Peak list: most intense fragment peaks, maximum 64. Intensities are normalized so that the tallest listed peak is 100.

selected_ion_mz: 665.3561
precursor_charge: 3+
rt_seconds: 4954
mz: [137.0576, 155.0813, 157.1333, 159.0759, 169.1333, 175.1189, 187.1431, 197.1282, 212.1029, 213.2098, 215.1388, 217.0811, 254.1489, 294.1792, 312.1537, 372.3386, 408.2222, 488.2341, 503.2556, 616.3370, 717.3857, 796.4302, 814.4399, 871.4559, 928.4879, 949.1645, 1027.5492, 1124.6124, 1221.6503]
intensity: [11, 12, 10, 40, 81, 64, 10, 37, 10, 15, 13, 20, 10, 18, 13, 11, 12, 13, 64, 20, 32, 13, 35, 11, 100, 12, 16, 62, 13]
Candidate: SALDTLTAPPVGGPTLAQER 99%
Modifications: none
Molecular formula: C86H144N24O30
Precursor mass error: -0.8 ppm
Share of listed intensity explained: 91%
Backbone bonds with an ion: 12 of 19
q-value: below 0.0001
Order taken from the database: S1-A2, L3-T5, L6-A8, A17-E19
Assigned peaks:
175.1189: y1
503.2556: y4
616.3370: y5
717.3857: y6
814.4399: y7
871.4559: y8
928.4879: y9
1027.5492: y10
1124.6124: y11
1221.6503: y12
159.0759: b2
488.2341: b5
796.4302: y7-H2O
254.1489: b3-H2O
155.0813: int GP
169.1333: int PV-CO
187.1431: int TL-CO
197.1282: int PV
212.1029: int GGP
215.1388: int TL
217.0811: int DT
294.1792: int PPV
408.2222: int PPVGG

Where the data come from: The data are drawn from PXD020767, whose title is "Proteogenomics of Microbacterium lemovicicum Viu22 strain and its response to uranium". Derived from Microbacterium sp. LEw-1055. Sample conditions: strain: Viu22. Digestion: trypsin. The instrument was Q Exactive HF.